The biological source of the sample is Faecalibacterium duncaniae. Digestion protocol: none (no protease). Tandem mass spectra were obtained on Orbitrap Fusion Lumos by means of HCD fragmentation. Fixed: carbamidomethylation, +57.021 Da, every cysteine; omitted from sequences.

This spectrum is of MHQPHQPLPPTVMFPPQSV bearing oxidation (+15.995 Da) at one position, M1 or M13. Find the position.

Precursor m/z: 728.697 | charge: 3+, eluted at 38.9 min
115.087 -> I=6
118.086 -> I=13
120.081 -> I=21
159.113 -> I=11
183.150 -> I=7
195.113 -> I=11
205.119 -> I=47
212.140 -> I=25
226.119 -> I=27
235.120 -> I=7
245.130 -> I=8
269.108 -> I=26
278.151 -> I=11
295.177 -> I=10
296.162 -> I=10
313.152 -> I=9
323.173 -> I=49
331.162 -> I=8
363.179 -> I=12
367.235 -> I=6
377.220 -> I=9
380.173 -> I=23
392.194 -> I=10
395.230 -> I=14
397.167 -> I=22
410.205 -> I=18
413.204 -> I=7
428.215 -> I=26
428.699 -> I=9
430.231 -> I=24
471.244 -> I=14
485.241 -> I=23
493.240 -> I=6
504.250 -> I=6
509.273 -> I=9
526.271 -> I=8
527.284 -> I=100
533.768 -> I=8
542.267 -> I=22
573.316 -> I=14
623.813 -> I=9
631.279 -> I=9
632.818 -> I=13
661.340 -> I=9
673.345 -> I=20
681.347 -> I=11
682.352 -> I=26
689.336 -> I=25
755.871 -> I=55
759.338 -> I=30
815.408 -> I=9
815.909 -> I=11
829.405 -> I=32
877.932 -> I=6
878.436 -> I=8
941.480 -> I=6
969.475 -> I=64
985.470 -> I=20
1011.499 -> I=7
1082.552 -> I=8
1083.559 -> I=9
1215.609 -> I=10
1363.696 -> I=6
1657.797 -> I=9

The signal assigned to b2 at 269.108, b6 at 759.338 and b8 at 969.475 is compatible with M13 and not with M1. The position is M13, as in MHQPHQPLPPTVM[Oxidation]FPPQSV.

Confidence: 0.99
Assigned peaks:
  118.086 y1
  120.081 immonium F
  195.113 internal PP
  205.119 y2
  226.119 internal QP
  235.120 internal PH
  245.130 internal FP
  269.108 b2
  278.151 internal PPT-18
  296.162 internal PPT
  313.152 internal PQS
  323.173 internal PPQ
  363.179 internal HQP
  380.173 b6(2+)
  395.230 internal PPTV
  397.167 b3
  410.205 internal PPQS
  413.204 y4-17
  428.699 b7(2+)
  430.231 y4
  485.241 b8(2+)
  509.273 y5-18
  527.284 y5
  533.768 b9(2+)
  542.267 internal PPTVM[Oxidation]
  573.316 internal PHQPL
  623.813 b11-18(2+)
  631.279 b5
  632.818 b11(2+)
  673.345 b12-18(2+)
  682.352 b12(2+)
  689.336 internal PPTVM[Oxidation]F
  755.871 b13(2+)
  759.338 b6
  829.405 b14(2+)
  877.932 b15(2+)
  878.436 b15(2+) 13C
  941.480 a8
  969.475 b8
  1215.609 y11
  1363.696 b12
  1657.797 b14